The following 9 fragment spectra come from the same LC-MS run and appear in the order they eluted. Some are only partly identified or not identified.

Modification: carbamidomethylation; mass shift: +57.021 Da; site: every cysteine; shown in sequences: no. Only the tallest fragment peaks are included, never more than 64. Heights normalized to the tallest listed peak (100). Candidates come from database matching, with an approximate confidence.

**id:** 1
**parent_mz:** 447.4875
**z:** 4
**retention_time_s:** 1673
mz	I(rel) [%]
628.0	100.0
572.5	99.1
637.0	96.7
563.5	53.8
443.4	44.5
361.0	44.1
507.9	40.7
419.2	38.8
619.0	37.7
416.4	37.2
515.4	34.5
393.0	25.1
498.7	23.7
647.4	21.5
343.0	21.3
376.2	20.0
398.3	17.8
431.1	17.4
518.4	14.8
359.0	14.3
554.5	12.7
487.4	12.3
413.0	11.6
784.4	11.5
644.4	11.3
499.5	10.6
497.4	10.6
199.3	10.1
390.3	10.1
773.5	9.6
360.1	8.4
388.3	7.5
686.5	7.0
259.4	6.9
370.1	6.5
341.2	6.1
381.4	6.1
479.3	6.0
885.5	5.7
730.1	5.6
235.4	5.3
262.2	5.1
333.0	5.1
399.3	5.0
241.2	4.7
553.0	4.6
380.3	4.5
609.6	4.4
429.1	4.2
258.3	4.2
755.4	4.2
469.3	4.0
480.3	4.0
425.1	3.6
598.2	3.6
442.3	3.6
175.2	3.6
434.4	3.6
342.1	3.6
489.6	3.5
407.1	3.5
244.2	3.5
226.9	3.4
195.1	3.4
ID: AVSGTAEAAAASPSEARLK (probable, 85%)
Explained peaks: 258.3 [b3], 398.3 [b5-H2O or y3-H2O], 416.4 [y3 or b5], 443.4 [p-H2O^4], 487.4 [y4 or b6], 515.4 [y10^2]

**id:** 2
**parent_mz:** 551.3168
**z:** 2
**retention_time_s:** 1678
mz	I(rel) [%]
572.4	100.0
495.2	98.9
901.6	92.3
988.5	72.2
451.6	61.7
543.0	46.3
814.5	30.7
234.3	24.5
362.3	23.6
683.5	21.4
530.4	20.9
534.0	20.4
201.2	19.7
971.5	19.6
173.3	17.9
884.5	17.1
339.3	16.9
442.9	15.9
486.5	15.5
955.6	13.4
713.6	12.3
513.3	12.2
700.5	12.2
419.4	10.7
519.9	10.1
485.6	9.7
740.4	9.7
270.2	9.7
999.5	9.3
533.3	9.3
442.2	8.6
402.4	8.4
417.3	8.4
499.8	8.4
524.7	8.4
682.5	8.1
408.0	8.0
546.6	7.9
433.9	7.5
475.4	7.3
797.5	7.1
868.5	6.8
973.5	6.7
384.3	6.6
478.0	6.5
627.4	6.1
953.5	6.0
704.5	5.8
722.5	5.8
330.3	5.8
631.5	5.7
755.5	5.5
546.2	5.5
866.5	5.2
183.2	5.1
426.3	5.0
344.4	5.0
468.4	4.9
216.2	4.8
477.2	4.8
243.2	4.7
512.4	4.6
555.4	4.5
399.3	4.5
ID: LSSNQPIKSK (secure, 99%)
Explained peaks: 173.3 [a2], 183.2 [b2-H2O], 201.2 [b2], 216.2 [y2-H2O], 234.3 [y2], 270.2 [b3-H2O], 344.4 [y3-H2O], 362.3 [y3], 384.3 [b4-H2O], 402.4 [b4], 408.0 [y7^2], 451.6 [y8^2], 475.4 [y4], 495.2 [y9^2], 512.4 [b5-H2O], 513.3 [b5-NH3], 530.4 [b5], 555.4 [y5-NH3], 572.4 [y5], 627.4 [b6], 682.5 [y6-H2O], 683.5 [y6-NH3], 700.5 [y6], 722.5 [b7-H2O], 740.4 [b7], 797.5 [y7-NH3], 814.5 [y7], 868.5 [b8], 884.5 [y8-NH3], 901.6 [y8], 955.6 [b9], 971.5 [y9-NH3], 988.5 [y9]

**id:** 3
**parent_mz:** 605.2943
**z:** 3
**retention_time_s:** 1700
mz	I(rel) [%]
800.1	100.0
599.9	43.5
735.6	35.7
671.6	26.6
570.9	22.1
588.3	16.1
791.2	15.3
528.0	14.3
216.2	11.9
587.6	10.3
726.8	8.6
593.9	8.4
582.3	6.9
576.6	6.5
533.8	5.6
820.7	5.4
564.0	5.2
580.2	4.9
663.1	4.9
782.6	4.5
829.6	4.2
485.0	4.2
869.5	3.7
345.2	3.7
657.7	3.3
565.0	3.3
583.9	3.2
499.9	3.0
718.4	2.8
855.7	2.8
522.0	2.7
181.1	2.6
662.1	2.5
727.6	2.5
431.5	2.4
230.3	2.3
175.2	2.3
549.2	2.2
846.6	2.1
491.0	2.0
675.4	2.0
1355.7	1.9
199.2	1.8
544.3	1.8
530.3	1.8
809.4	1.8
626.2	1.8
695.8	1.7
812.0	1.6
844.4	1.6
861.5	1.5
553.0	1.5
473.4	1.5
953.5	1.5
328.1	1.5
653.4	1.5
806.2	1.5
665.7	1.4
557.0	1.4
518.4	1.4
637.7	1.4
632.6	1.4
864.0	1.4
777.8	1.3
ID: SQEQKSQHWSEQRR (secure, 99%)
Explained peaks: 175.2 [y1], 216.2 [b2], 230.3 [y3^2], 345.2 [b3], 431.5 [y6^2], 499.9 [y7^2], 528.0 [y12-H2O^3 or y12-NH3^3], 533.8 [y12^3], 564.0 [y8^2], 576.6 [y13^3], 588.3 [y4], 671.6 [y10^2], 726.8 [y11-H2O^2 or y11-NH3^2], 735.6 [y11^2], 791.2 [y12-H2O^2], 800.1 [y12^2], 820.7 [b13^2], 953.5 [b8], 1355.7 [b11]

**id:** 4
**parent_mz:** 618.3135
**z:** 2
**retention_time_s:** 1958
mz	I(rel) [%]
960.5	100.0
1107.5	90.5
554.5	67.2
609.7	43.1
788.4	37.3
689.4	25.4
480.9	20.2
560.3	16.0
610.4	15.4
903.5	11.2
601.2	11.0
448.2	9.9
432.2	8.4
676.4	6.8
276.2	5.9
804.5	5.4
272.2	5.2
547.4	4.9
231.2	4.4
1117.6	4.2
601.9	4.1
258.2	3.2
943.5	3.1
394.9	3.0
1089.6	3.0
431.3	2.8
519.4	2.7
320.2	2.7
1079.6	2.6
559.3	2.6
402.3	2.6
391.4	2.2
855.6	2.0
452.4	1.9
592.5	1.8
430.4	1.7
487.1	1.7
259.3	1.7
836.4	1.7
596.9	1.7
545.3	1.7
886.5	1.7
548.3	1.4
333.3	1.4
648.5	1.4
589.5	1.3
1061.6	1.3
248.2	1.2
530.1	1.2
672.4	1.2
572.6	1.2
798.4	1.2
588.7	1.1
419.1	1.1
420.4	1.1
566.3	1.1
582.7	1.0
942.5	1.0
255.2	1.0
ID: KFGDVEKCPR (secure, 99%)
Explained peaks: 258.2 [b2-H2O], 272.2 [y2], 276.2 [b2], 394.9 [y6^2], 431.3 [b4-NH3], 432.2 [y3], 448.2 [b4], 480.9 [y8^2], 519.4 [a5], 547.4 [b5], 548.3 [b5+i], 554.5 [y9^2], 560.3 [y4], 609.7 [p-H2O^2], 676.4 [b6], 689.4 [y5], 788.4 [y6], 804.5 [b7], 903.5 [y7], 943.5 [y8-NH3], 960.5 [y8], 1061.6 [b9], 1089.6 [y9-H2O], 1107.5 [y9]

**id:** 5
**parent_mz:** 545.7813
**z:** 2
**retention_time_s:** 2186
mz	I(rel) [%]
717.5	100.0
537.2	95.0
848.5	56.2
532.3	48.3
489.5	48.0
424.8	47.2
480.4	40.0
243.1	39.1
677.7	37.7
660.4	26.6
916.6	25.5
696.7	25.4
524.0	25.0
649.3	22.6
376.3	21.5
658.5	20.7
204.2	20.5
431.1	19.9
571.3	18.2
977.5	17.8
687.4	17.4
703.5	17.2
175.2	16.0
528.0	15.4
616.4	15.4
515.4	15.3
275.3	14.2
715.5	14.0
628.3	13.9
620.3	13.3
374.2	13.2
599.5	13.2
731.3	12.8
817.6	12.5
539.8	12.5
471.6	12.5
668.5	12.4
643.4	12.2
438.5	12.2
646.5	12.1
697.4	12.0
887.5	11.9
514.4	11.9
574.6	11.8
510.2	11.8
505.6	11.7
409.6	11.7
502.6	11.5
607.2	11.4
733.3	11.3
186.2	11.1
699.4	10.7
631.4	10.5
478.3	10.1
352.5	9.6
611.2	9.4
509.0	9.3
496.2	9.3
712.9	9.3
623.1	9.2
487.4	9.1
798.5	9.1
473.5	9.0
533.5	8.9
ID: [Acetyl]-AEMGKGVTAGK (secure, 99%)
Explained peaks: 186.2 [y2-H2O], 204.2 [y2], 243.1 [b2], 275.3 [y3], 374.2 [b3], 376.3 [y4], 424.8 [y9^2], 431.1 [b4], 480.4 [y10-H2O^2], 489.5 [y10^2], 514.4 [y6-H2O], 515.4 [y6-NH3], 532.3 [y6], 533.5 [y6+i], 537.2 [p-H2O^2], 616.4 [b6], 643.4 [y7-NH3], 660.4 [y7], 697.4 [b7-H2O], 699.4 [y8-H2O], 715.5 [b7], 717.5 [y8], 798.5 [b8-H2O], 848.5 [y9], 887.5 [b9], 977.5 [y10]

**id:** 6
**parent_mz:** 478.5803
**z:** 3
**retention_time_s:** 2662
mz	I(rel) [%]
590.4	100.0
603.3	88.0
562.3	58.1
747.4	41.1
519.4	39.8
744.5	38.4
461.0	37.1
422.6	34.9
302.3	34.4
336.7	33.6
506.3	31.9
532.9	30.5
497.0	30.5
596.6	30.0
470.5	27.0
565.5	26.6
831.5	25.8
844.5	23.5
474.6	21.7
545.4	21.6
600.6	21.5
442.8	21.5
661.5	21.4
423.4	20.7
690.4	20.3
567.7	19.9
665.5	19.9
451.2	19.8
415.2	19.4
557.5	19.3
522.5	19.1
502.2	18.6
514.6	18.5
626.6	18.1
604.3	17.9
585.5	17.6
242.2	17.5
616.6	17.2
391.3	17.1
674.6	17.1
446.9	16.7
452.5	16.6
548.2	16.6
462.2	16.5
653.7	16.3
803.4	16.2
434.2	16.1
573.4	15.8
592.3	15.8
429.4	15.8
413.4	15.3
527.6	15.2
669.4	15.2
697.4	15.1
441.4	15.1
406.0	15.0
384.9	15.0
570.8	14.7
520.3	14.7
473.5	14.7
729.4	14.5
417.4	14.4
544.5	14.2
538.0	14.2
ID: RTFGGAPGSPSFPR (secure, 99%)
Explained peaks: 302.3 [y5^2], 422.6 [y8^2], 506.3 [y4], 519.4 [b5], 520.3 [b5+i], 590.4 [b6], 603.3 [y5], 604.3 [y5+i], 669.4 [b7-H2O], 690.4 [y6], 744.5 [b8], 747.4 [y7], 831.5 [b9], 844.5 [y8]

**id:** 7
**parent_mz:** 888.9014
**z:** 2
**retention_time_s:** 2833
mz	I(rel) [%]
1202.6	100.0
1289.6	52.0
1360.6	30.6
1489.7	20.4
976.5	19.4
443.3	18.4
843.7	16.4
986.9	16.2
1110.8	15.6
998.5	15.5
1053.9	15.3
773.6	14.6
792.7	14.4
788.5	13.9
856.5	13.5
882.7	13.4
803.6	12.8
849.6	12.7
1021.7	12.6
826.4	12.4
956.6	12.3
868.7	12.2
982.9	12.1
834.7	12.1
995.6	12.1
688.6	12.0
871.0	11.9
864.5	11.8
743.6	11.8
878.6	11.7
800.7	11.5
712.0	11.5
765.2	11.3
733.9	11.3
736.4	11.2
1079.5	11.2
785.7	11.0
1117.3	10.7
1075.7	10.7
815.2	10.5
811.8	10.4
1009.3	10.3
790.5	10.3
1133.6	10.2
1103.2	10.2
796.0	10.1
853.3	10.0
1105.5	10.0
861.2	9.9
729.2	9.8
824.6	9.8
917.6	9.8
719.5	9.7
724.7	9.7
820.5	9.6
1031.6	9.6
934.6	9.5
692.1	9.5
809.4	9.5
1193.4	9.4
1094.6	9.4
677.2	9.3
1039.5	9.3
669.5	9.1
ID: TSVEASPESTFEYSSR (probable, 90%)
Explained peaks: 788.5 [y6], 976.5 [y8], 1105.5 [y9], 1202.6 [y10], 1289.6 [y11], 1360.6 [y12], 1489.7 [y13]

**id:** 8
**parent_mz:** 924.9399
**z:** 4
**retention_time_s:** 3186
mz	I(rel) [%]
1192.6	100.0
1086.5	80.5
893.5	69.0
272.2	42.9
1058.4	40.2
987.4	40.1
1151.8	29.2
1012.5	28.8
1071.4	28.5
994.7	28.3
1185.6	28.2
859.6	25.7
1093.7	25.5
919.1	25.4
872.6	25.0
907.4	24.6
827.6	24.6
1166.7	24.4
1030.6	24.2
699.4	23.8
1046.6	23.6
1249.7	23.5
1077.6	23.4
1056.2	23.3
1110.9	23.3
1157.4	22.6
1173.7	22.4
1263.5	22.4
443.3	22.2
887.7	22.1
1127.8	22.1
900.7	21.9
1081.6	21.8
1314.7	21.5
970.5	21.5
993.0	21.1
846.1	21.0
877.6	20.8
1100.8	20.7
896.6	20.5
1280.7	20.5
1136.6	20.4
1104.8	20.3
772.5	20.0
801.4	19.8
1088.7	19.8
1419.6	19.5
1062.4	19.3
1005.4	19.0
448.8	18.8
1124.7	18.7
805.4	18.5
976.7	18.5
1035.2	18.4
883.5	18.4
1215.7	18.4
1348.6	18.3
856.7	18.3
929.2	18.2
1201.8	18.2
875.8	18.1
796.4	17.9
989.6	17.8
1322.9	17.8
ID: NRSEVIQCVPLDTGGMEAGQQYAPTTPPNTPDPR (probable, 90%)
Explained peaks: 272.2 [y2], 699.4 [y6 or b6], 796.4 [y7], 827.6 [b7], 893.5 [y8], 987.4 [b8], 1086.5 [b9], 1192.6 [y11], 1263.5 [y12]

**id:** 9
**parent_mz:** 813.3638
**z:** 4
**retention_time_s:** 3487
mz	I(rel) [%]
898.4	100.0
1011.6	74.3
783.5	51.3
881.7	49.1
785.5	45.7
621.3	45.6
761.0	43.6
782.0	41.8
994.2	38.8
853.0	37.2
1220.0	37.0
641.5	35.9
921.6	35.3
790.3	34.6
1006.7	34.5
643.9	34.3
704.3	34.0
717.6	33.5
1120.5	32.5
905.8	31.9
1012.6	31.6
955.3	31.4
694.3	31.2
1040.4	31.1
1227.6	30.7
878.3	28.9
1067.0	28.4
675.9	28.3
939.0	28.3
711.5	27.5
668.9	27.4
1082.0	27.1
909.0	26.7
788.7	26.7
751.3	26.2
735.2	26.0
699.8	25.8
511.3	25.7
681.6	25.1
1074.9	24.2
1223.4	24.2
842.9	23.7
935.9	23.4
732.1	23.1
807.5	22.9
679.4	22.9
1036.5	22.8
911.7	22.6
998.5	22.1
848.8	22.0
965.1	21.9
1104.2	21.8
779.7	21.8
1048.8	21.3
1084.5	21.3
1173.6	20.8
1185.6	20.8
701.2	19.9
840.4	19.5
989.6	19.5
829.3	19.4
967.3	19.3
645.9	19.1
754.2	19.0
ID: MKEEEVEELM[Oxidation]KGQEDSNGCINYEAFVR (uncertain, 55%); M[Oxidation]KEEEVEELMKGQEDSNGCINYEAFVR (outside chance, 30%)
These differ only in where the modification sits.
Explained peaks, taking the likeliest candidate: 621.3 [y5], 694.3 [b18^3], 898.4 [y7], 911.7 [b15^2 or y23^3], 994.2 [y17^2], 1011.6 [y8], 1012.6 [y8+i], 1040.4 [b18^2], 1120.5 [b19^2]

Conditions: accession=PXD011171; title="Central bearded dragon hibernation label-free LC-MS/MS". The sample was sourced from Pogona vitticeps. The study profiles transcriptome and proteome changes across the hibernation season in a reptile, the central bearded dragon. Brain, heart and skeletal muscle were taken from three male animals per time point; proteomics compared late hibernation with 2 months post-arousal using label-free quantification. The peptides come from proteins digested with trypsin. Instrument of acquisition: Orbitrap Fusion Lumos. Fragment tolerance: 0.5 m/z.